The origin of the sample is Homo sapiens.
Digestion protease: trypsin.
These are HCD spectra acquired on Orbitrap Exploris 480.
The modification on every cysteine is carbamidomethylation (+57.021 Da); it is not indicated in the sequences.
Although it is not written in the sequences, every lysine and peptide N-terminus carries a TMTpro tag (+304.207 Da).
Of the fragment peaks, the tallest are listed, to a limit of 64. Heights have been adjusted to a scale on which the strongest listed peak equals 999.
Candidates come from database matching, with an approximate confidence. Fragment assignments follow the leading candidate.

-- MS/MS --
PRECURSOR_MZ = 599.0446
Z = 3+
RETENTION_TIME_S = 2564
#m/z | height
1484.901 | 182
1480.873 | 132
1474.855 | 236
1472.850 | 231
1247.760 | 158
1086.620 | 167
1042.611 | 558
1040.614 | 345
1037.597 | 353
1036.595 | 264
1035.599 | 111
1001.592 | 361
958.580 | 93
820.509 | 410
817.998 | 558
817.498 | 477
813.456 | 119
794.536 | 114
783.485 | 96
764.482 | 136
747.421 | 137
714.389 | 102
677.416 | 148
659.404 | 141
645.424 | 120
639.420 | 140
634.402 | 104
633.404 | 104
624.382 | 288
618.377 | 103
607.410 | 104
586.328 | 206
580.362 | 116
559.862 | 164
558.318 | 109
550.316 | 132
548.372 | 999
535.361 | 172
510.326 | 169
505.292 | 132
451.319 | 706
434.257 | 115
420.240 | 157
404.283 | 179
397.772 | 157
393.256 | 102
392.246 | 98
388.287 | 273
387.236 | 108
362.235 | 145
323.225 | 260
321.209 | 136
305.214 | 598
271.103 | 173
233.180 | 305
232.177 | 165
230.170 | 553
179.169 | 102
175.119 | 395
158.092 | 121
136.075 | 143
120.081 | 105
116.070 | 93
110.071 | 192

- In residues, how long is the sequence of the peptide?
  8 amino acid residues.

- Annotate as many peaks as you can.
  intact tag = 305.214, b1 = 362.235, b2(2+) = 397.772, y1 = 451.319, b4(2+) = 510.326, y2 = 548.372, b5(2+) = 559.862, b6(2+) = 624.382, y3-H2O = 659.404, y3 = 677.416, b2 = 794.536, y6 = 1001.592, b6 = 1247.760

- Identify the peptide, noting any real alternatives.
  GKPQVEPK 99%

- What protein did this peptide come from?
  Plasminogen (PLG, P00747), residues 568 to 575 (shared; other genes: 1).

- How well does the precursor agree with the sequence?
  The m/z calculates to 599.0468, so the error is -3.6 ppm.